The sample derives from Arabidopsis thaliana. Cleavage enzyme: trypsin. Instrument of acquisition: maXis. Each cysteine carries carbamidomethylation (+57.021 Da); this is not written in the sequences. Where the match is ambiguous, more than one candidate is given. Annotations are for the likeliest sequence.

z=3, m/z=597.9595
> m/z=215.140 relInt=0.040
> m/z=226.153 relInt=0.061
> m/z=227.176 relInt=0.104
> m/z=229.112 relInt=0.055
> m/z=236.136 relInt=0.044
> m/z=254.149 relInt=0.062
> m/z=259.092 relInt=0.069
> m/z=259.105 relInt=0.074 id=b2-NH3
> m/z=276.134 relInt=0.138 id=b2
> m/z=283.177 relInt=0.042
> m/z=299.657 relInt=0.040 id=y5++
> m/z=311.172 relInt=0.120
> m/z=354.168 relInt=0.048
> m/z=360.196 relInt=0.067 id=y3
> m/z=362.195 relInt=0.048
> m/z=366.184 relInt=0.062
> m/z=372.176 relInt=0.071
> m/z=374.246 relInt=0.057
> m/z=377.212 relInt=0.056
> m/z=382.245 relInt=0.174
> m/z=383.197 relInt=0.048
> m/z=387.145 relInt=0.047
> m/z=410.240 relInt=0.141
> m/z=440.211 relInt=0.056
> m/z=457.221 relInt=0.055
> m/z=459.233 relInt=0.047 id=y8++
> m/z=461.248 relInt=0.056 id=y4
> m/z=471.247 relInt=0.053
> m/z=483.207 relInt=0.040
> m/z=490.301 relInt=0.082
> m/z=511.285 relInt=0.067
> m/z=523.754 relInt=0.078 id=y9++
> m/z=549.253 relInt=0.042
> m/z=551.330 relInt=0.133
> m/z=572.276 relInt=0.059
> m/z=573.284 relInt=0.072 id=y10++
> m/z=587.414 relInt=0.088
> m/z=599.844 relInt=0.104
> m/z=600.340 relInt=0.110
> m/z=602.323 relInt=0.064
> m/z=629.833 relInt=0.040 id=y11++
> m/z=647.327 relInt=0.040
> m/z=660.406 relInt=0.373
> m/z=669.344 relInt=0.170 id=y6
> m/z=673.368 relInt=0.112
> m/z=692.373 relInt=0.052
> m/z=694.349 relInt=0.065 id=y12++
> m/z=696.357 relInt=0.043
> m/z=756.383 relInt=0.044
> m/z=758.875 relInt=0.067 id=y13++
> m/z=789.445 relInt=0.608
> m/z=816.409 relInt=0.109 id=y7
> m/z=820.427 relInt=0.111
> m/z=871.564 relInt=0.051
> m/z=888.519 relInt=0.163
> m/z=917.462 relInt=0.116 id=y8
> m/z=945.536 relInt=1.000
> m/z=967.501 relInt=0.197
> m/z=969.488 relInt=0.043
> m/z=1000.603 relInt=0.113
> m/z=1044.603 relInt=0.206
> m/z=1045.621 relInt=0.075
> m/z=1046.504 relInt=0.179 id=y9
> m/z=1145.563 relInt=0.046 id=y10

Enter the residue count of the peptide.
It contains 15 residues.

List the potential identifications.
* FQEELVETFAHTANR [99%]
Probably co-isolated: LLFFAQQAQK [z=2] - b2 227.176, b3 374.246, y5 602.323, y6 673.368, y7 820.427, y8 967.501